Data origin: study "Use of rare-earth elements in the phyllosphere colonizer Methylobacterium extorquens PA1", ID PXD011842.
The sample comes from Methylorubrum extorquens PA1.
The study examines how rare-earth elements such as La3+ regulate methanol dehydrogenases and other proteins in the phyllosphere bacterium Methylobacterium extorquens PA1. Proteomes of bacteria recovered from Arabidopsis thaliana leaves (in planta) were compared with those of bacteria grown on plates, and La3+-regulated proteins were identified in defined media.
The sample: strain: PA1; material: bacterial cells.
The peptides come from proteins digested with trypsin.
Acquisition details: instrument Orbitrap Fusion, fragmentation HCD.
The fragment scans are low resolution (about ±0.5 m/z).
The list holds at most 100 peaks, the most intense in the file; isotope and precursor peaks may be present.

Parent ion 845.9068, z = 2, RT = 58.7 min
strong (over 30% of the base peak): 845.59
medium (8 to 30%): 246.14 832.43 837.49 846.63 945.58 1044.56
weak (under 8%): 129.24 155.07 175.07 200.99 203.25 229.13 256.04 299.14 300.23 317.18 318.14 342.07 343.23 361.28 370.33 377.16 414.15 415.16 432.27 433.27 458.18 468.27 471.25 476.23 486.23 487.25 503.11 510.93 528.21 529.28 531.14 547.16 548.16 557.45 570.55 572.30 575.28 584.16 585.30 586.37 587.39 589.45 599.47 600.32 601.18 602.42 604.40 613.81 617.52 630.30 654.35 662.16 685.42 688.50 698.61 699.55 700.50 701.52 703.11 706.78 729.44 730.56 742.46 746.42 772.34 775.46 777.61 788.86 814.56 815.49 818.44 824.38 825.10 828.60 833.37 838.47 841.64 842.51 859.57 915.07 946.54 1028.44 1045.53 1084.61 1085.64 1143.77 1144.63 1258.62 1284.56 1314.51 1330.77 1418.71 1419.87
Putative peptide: [Carbamyl]-KTC[Carbamidomethyl]DVVIGLDADDAR (prob. 0.85)
Modified residues: carbamylation on the N-terminus and carbamidomethylation on C3; Chemical formula: C68H115N21O27S; Calculated monoisotopic mass: 1689.7992 Da; Precursor error: -0.1 ppm; Share of listed intensity explained: 32%; Bonds covered: 13 of 14; From protein: Methanol oxidation protein MxaJ (mxaJ, A0A2N9AKP6); Position in protein: 107-121
Assigned peaks: 175.07 (y1), 246.14 (y2), 361.28 (y3), 476.23 (y4), 547.16 (y5), 662.16 (y6), 775.46 (y7), 832.43 (y8), 945.58 (y9), 1044.56 (y10), 1143.77 (y11), 572.30 (y11²⁺), 1258.62 (y12), 1418.71 (y13), 746.42 (b6), 859.57 (b7), 1330.77 (b12), 229.13 (y2-NH3), 343.23 (y3-H2O), 458.18 (y4-H2O), 529.28 (y5-H2O), 256.04 (b2-NH3), 415.16 (b3-H2O), 531.14 (b4-NH3), 630.30 (b5-NH3), 729.44 (b6-NH3), 841.64 (b7-H2O), 842.51 (b7-NH3), 833.37 (y8+i), 946.54 (y9+i), 1045.53 (y10+i), 1419.87 (y13+i)